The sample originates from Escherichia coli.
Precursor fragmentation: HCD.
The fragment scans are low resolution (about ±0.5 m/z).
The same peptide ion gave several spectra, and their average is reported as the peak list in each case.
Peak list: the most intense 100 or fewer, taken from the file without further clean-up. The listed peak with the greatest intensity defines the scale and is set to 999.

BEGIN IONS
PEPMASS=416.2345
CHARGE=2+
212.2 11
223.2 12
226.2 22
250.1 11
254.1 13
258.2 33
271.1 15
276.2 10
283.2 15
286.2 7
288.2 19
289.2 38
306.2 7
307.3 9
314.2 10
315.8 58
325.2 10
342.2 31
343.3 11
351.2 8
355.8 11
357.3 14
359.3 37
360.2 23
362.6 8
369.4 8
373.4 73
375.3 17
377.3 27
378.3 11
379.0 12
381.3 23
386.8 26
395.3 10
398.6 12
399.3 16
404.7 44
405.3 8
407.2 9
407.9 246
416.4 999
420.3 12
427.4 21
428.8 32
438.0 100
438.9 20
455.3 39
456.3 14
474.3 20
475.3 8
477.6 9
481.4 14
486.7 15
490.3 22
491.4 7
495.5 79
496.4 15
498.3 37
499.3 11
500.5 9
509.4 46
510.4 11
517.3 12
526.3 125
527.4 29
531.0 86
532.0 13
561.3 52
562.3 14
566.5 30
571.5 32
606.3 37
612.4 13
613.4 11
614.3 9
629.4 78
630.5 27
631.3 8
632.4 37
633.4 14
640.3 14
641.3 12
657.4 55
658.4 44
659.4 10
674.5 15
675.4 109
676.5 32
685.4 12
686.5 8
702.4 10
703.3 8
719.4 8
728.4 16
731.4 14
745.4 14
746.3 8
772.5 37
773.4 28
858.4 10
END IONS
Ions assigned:
306.2,y2 +MR
377.3,y3 +A
490.3,y4 +L
561.3,y5 +A
675.4,y6 +N
271.1,b2 +RN
342.2,b3 +A
455.3,b4 +L
526.3,b5 +A
657.4,b6 +M
288.2,y2-18
289.2,y2-17
359.3,y3-18
254.1,b2-17
325.2,b3-17
509.4,b5-17
640.3,b6-17
314.2,a3
427.4,a4
456.3,b4+i
491.4,y4+i
510.4,b5-17+i
527.4,b5+i
562.3,y5+i
676.5,y6+i
ID: RNALAMR
Confidence: near certain
Next best: none
Modified residues: none
Calculated monoisotopic mass: 830.4545 Da
Explained intensity: 22%
Cleavages seen: 6 of 6
From protein: Small ribosomal subunit protein uS7 (rpsG, P02359)
Protein's organism: Escherichia coli
Order taken from the database: none